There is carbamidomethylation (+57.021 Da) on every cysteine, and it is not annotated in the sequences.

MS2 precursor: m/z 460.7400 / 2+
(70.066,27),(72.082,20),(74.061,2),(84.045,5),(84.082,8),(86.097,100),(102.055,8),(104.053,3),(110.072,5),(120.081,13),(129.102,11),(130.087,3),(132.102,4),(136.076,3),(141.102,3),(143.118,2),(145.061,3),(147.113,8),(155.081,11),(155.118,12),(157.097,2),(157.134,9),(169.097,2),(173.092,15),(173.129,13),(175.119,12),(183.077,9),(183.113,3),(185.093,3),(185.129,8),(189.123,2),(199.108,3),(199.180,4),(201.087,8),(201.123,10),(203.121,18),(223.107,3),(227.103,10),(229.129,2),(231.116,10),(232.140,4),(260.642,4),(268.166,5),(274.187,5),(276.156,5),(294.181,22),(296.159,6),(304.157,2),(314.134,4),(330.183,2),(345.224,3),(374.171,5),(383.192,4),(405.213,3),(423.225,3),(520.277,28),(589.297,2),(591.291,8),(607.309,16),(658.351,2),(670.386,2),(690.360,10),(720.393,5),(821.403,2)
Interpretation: EALSPEFK
Confidence in the match: 99%
Formula: C42H65N9O14; Calculated monoisotopic mass: 919.4651 Da; Precursor error: +0.4 ppm; Bond coverage: 6 of 7; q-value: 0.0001; Protein's organism: Myxococcus xanthus; Order not fixed by the main ion series: E1-A2
What each peak is: 86.097 [imm L/I]; 520.277 [y4]; 70.066 [imm P]; 294.181 [y2]; 607.309 [y5]; 173.092 [a2]; 173.129 [int(LS-CO)]; 120.081 [imm F]; 129.102 [y1-H2O]; 201.123 [int(LS)]; 227.103 [int(PE)]; 157.134 [int(AL-CO)]; 183.077 [b2-H2O]; 147.113 [y1]; 102.055 [a1]; 201.087 [b2]; 84.082 [imm K-NH3]; 185.129 [int(AL)]; 296.159 [b3-H2O]; 84.045 [imm E-H2O]; 720.393 [y6]; 374.171 [int(PEF)]; 383.192 [b4-H2O]; 260.642 [y4++]; 314.134 [int(SPE)]; 130.087 [y1-NH3]; 199.108 [int(PE-CO)]; 405.213 [y3-H2O]; 183.113 [int(LS-H2O)]; 423.225 [y3]; 185.093 [int(SP)]; 304.157 [y5++]; 157.097 [int(SP-CO)]; 589.297 [y5-H2O]

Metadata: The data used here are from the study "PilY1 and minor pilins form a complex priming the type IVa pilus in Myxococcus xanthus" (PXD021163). Species sampled: Myxococcus xanthus DK 1622. Experimental condition: strain: DK1622 derivative. The proteins had been digested by trypsin. Instrument | Q Exactive.